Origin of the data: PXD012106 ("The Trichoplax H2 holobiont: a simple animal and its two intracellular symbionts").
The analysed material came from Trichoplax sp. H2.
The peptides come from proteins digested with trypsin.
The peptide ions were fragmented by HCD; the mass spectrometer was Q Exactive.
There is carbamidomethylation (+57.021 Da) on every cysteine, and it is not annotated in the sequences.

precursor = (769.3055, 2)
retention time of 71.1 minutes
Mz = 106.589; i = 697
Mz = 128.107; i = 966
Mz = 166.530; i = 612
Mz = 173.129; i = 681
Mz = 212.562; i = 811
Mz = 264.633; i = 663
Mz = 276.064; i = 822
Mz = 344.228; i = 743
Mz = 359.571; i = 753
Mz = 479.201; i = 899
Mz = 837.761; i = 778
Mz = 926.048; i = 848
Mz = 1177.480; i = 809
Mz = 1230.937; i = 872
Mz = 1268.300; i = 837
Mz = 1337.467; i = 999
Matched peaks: 1337.467 [y10], 479.201 [y4], 1177.480 [y9], 173.129 [a2]
Peptide call: VTCDEYQYGSCR
Confidence: fairly high
Modifications: only the fixed ones
Theoretical neutral mass: 1536.5973 Da
Matched intensity: 26%
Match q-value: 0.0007
Source protein: Prolyl 4-hydroxylase alpha subunit domain-containing protein (TRIADDRAFT_54048, B3RQY8)
Protein positions: 420-431
Observed mass: 1536.596 Da